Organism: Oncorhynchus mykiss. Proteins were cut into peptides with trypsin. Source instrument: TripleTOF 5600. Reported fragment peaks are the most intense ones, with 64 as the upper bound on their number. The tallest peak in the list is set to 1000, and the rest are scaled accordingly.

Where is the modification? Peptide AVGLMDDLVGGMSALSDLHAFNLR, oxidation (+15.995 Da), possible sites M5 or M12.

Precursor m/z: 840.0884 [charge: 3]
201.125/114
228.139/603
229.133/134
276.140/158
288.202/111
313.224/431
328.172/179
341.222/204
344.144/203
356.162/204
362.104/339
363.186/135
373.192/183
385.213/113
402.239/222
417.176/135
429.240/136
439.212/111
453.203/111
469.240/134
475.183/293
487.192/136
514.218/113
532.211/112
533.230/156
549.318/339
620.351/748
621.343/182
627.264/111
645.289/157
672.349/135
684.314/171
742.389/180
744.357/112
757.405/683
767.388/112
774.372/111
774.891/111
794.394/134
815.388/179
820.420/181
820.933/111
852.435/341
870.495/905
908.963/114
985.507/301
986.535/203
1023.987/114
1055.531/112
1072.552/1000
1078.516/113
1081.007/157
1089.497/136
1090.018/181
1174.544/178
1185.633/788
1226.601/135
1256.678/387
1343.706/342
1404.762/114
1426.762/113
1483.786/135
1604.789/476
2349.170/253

Ion(s) b8+ at 815.388, y16++ at 852.435 and y15+ at 1604.789: match for M12, no match for M5. Modified at M12: AVGLMDDLVGGM[Oxidation]SALSDLHAFNLR.

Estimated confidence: 99%
Assigned peaks: 288.202 is y2+, 402.239 is y3+, 549.318 is y4+, 620.351 is y5+, 757.405 is y6+, 870.495 is y7+, 985.507 is y8+, 1072.552 is y9+, 1185.633 is y10+, 1256.678 is y11+, 1343.706 is y12+, 672.349 is y12++, 774.372 is y14++, 1604.789 is y15+, 852.435 is y16++, 908.963 is y17++, 1023.987 is y19++, 228.139 is b3+, 341.222 is b4+, 815.388 is b8+, 385.213 is y3-NH3+, 1055.531 is y9-NH3+, 742.389 is y14-CH4SO++, 794.394 is y15-NH3++, 1081.007 is y20-NH3++, 684.314 is b7-H2O+, 313.224 is a4+, 344.144 is internal-DDL, 417.176 is internal-GLMD, 475.183 is internal-LMDD